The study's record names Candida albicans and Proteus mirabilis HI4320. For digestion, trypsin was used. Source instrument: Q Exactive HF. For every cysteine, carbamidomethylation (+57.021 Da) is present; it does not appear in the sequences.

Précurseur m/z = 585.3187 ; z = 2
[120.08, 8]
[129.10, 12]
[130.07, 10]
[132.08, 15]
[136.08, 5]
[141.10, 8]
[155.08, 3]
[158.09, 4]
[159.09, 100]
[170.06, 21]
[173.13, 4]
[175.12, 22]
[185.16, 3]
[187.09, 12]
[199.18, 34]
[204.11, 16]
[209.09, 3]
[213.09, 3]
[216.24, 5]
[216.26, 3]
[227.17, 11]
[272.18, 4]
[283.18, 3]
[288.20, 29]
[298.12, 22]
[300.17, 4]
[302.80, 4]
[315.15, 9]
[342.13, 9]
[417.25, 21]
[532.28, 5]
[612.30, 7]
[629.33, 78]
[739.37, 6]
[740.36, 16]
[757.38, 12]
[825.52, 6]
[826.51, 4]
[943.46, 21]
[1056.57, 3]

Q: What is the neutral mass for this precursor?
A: 1168.623 Da, found by subtracting 1.00728 from the m/z and multiplying the difference by 2.

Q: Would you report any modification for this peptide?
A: No, none.

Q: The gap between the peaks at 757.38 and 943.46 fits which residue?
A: The difference is 186.08, which corresponds to tryptophan (W), residue mass 186.08.

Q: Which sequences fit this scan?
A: LLWQPDEIR (confidence 0.99)

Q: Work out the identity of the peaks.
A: 159.09: immonium W; 629.33: y5; 199.18: a2; 288.20: y2; 175.12: y1; 943.46: y7; 417.25: y3; 740.36: y6-NH3; 757.38: y6; 227.17: b2; 342.13: int. PDE; 315.15: int. WQ; 612.30: y5-NH3; 739.37: y6-H2O; 532.28: y4; 272.18: int. LW-CO; 300.17: int. LW; 158.09: y1-NH3; 1056.57: y8; 213.09: int. PD

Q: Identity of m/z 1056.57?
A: m/z 1056.57 represents y8, namely the last 8 residues (LWQPDEIR), charge 1+.

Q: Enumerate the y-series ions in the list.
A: y1, y2, y3, y4, y5, y6, y7 and y8.

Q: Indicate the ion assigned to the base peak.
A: The ion observed at m/z 159.09 is immonium W. It represents the immonium ion of tryptophan.

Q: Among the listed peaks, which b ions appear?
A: b2.